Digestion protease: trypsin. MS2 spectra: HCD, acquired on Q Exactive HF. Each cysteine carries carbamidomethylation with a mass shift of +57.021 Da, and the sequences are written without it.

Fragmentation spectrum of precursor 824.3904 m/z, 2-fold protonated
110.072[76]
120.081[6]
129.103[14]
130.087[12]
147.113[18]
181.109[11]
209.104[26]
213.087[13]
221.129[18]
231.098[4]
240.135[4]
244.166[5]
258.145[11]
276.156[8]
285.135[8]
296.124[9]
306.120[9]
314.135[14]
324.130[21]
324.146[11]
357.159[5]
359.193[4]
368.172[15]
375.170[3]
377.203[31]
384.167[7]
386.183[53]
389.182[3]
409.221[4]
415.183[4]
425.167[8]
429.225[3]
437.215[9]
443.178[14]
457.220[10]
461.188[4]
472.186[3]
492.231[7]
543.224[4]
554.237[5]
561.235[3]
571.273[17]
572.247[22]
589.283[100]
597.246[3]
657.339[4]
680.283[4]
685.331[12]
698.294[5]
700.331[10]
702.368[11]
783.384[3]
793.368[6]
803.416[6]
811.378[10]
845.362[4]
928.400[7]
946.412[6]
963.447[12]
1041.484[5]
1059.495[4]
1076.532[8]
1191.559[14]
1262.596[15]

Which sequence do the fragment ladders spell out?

Precursor m/z 824.3904 at 2+ works out to 1646.766 Da neutral mass.

Starting from water plus a proton (19.018), the y series reads from the C-terminus:
y1 147.113: +128.095 = K
y2 276.156: +129.043 = E
y3 377.203: +101.047 = T
y4 492.231: +115.028 = D
y5 589.283: +97.052 = P
y6 702.368: +113.085 = L/I
y7 803.416: +101.048 = T
y8 963.447: +160.031 = C(+57.02)
y9 1076.532: +113.085 = L/I
y10 1191.559: +115.027 = D
y11 1262.596: +71.037 = A
Between the last y ion and the whole peptide (MH+): 385.18 = a gap (residues unknown)

In the b series, reading runs from the N-terminus and begins at a proton (1.007):
b(n) 386.183: +385.176 = a gap (residues unknown)
b(n) 457.220: +71.037 = A
b(n) 572.247: +115.027 = D
b(n) 685.331: +113.084 = L/I
b(n) 845.362: +160.031 = C(+57.02)
b(n) 946.412: +101.050 = T
b(n) 1059.495: +113.083 = L/I

Partial sequence: (385.176 Da)ADLCTLPDTEK. Any L could be I.

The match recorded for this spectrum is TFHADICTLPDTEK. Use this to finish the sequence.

TFH weighs 385.175, for the gap of 385.176.
Peptide mass: 1646.761 Da (calculated).

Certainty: 99%
Annotation: y5 at 589.283, H immonium at 110.072, b3 at 386.183, y3 at 377.203, HA internal at 209.104, b5 at 572.247, HAD internal at 324.130, a2 at 221.129, y1 at 147.113, y5-H2O at 571.273, b3-H2O at 368.172, y11 at 1262.596, y1-H2O at 129.103, PDTE internal at 443.178, PDT internal at 314.135, y10 at 1191.559, PD internal at 213.087, y1-NH3 at 130.087, b6 at 685.331, y8 at 963.447, y2-H2O at 258.145, HA-CO internal at 181.109, y6 at 702.368, b4 at 457.220, y12^2 at 700.331, HADI internal at 437.215, PDT-H2O internal at 296.124, y9 at 1076.532, y2 at 276.156, FH internal at 285.135, y4 at 492.231, b8-H2O at 928.400, y7 at 803.416, F immonium at 120.081, b8 at 946.412, b9-H2O at 1041.484, b5-H2O at 554.237, ICT-H2O internal at 357.159, b7 at 845.362, TE internal at 231.098, y3-H2O at 359.193, a6 at 657.339, b9 at 1059.495, ICT internal at 375.170, a4 at 429.225